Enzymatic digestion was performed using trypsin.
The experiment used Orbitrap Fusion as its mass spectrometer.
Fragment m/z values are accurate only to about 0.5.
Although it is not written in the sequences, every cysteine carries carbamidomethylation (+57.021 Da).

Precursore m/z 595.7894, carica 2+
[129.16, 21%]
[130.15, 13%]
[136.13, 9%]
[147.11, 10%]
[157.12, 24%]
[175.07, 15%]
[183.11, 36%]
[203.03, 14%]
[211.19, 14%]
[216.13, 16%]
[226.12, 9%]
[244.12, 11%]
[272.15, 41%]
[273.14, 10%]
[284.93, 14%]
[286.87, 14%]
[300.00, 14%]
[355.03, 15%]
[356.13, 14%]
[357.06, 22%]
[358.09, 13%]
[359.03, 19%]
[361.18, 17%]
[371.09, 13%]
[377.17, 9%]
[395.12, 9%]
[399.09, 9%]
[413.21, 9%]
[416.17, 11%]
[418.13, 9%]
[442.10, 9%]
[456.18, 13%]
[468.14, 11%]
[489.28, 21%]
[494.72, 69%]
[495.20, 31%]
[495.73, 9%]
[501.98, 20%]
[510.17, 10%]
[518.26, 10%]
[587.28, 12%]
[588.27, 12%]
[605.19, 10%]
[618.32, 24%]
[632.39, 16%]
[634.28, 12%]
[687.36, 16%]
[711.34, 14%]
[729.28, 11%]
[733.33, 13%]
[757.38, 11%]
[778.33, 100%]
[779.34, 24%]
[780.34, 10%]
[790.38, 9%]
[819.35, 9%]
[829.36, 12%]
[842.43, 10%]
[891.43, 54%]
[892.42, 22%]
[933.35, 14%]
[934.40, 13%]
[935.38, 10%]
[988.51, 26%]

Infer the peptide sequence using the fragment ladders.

The 2+ precursor ion, m/z 595.7894, has neutral mass 1189.564 Da.

The y series goes from the C-terminus, and its starting value is water plus a proton (19.018):
y1 147.11: +128.09 = K/Q
y3 361.18: +214.07 = maybe D + V, or L/I + T; order not shown
y4 489.28: +128.10 = K/Q
y5 618.32: +129.04 = E
y6 778.33: +160.01 = C(+57.02)
y7 891.43: +113.10 = L/I
y8 988.51: +97.08 = P
Gap from the last y ion to MH+: 202.06 = maybe A + M, or D + S, or T + T; order not shown

Starting from a proton (1.007), the b series reads from the N-terminus:
b2 203.03: +202.02 = maybe A + M, or D + S, or T + T; order not shown
b3 300.00: +96.97 = P
b4 413.21: +113.21 = L/I

Result: [202.02]PLCE(K/Q)[214.07](K/Q), incomplete where a mass is shown. L is written for L/I.

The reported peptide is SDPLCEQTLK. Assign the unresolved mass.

- SD: calculated 202.059, observed 202.02
- TL: calculated 214.132, observed 214.07
Peptide mass: 1189.565 Da (calculated).

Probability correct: 99%
Peak labels: 147.11 [y1] | 361.18 [y3] | 489.28 [y4] | 618.32 [y5] | 778.33 [y6] | 891.43 [y7] | 988.51 [y8] | 494.72 [y8^2] | 203.03 [b2] | 300.00 [b3] | 413.21 [b4] | 395.12 [b4-H2O] | 175.07 [a2] | 272.15 [a3] | 779.34 [y6 M+1] | 892.42 [y7 M+1]